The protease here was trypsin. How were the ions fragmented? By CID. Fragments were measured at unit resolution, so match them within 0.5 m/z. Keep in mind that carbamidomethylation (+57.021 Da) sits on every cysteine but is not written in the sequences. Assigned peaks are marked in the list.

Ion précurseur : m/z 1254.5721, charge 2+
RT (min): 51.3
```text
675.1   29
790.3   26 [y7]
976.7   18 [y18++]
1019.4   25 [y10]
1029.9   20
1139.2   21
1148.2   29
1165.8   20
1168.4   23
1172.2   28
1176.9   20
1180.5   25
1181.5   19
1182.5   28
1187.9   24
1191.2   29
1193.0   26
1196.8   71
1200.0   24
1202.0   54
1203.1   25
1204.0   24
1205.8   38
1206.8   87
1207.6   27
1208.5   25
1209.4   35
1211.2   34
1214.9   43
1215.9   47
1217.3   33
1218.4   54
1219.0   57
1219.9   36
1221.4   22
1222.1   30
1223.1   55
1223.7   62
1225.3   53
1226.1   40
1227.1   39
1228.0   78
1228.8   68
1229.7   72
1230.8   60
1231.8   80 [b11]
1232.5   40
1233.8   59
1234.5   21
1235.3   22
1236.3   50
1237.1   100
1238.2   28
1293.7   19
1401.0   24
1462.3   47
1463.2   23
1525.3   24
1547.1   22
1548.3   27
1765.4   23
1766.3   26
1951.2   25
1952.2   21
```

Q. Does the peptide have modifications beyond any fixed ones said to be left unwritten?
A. No modifications to list.

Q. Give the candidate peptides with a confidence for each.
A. DNLTLWTSDNAEEGGDDIKETGK
Assignment confidence: 0.99

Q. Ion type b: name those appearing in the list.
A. b11.

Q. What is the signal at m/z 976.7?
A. The peak at m/z 976.7 is the ion y18++, which here means the last 18 residues (WTSDNAEEGGDDIKETGK), charge 2+.